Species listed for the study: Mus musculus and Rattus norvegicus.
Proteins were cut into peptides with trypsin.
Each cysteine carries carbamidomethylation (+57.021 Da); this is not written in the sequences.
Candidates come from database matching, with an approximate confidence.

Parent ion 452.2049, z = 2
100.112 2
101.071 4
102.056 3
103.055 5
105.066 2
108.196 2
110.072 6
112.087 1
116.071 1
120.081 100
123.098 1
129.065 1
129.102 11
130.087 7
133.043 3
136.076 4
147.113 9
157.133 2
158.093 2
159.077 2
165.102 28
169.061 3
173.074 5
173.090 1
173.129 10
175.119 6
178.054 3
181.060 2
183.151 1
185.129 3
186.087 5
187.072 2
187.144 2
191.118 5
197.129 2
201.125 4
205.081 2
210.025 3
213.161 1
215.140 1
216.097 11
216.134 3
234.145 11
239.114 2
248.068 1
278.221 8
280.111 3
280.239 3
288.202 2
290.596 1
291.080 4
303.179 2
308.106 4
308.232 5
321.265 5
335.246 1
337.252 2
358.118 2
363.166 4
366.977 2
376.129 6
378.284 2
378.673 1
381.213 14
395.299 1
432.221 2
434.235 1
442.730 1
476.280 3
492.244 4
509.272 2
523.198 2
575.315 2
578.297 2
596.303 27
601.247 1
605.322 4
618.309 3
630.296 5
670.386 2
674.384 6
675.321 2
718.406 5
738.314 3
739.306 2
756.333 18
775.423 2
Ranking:
- FCSQFSK, near certain, 99%
Modified residues: only the fixed ones
Elemental formula: C40H58N10O12S
Calculated mass: 902.3956 Da
Precursor mass error: -0.4 ppm
Matched intensity: 55%
Cleavages seen: 6 of 6
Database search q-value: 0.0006
Neutral mass: 902.395 Da
Stretches of unproven order: none
Ion assignments: imm(F) 120.081 | y5 596.303 | y6 756.333 | y3 381.213 | internal SQ 216.097 | y1-H2O 129.102 | y2 234.145 | y1 147.113 | y1-NH3 130.087 | internal CSQ 376.129 | internal SQF 363.166 | b2 308.106 | y4-NH3 492.244 | imm(Q) 101.071 | imm(C(cam)) 133.043 | y2-H2O 216.134 | a2 280.111 | internal CSQ-H2O 358.118 | y6-NH3 739.306 | y5-H2O 578.297 | y4 509.272 | b4 523.198 | y6²⁺ 378.673 | internal CS 248.068